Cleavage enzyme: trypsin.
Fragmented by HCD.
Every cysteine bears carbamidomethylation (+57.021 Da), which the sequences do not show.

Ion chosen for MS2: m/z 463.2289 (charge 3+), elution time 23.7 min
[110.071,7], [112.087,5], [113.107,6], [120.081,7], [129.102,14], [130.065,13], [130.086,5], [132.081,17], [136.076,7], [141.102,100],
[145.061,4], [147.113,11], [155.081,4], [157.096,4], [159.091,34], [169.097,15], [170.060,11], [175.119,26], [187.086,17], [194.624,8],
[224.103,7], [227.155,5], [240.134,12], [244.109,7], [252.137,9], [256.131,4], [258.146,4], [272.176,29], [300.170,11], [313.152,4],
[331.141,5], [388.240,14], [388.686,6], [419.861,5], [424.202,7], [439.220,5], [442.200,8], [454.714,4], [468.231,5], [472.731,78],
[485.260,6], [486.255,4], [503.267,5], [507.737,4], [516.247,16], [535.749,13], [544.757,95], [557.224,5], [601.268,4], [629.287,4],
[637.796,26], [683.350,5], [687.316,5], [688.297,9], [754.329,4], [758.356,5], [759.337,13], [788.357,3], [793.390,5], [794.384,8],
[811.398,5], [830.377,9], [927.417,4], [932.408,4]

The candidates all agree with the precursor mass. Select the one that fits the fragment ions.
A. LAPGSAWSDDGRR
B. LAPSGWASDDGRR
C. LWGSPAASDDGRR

Selected: C, LWGSPAASDDGRR.

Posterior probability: 0.99
Annotated peaks: int. PA-CO 141.102, y11 2+ 544.757, y9 2+ 472.731, imm(W) 159.091, a2 272.176, y1 175.119, y12 2+ 637.796, y10 2+ 516.247, int. PA 169.097, y3 388.240, y7-NH3 759.337, y11-H2O 2+ 535.749, int. PAA 240.134, b2 300.170, y8-NH3 830.377, y6-NH3 688.297, y4 2+ 252.137, y3 2+ 194.624, int. WG 244.109, y8 2+ 424.202, y4-H2O 485.260, y7 2+ 388.686, y4 503.267, int. WGS 331.141, y6-H2O 687.316, b7 683.350, y7-H2O 758.356, imm(R-NH3) 112.087, int. GSPA 313.152, y5-NH3 601.268, int. SPA 256.131, y12-NH3 2+ 629.287, int. GS 145.061, y10-NH3 2+ 507.737